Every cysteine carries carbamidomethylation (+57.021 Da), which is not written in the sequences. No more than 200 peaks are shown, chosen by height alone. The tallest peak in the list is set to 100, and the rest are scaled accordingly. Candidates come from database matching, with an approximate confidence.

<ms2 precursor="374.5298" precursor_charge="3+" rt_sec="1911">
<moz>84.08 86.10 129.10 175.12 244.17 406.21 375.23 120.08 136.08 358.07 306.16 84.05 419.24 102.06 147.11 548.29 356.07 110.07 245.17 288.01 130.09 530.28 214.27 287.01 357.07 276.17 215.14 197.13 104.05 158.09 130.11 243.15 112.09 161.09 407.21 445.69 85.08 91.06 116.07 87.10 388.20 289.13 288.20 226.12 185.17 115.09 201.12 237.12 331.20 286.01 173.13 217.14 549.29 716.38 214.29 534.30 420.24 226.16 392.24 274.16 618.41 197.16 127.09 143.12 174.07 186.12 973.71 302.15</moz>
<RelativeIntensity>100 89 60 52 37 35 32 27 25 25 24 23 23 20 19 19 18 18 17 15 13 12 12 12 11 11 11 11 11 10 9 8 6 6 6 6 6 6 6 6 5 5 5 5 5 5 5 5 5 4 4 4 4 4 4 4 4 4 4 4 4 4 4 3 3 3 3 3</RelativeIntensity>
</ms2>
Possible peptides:
  NKYPAELMR, very high, 99%
Modifications: none
Chemical formula: C49H80N14O14S
Error: -2.1 ppm
Intensity explained: 51%
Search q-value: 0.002
Precursor neutral mass: 1120.568 Da
Stretches of unproven order: N1-K2, P4-A5
Ion assignments: 175.12 [y1]; 306.16 [y2]; 419.24 [y3]; 548.29 [y4]; 716.38 [y6]; 243.15 [b2]; 406.21 [b3]; 158.09 [y1-NH3]; 289.13 [y2-NH3]; 530.28 [y4-H2O]; 226.12 [b2-NH3]; 388.20 [b3-H2O]; 84.05 [immonium E-H2O]; 84.08 [immonium K-NH3]; 86.10 [immonium L/I]; 102.06 [immonium E]; 104.05 [immonium M]; 112.09 [immonium R-NH3]; 136.08 [immonium Y]; 85.08 [immonium K-NH3 iso1]; 87.10 [immonium L/I iso1]; 549.29 [y4 iso1]

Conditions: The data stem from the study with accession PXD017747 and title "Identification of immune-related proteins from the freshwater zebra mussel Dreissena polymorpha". In terms of species, the sample is from Dreissena polymorpha. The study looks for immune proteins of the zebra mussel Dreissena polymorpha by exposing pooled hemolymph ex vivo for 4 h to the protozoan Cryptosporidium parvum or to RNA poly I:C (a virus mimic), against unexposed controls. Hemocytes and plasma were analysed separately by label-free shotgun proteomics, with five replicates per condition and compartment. The proteins had been digested by trypsin. MS used: Q Exactive HF.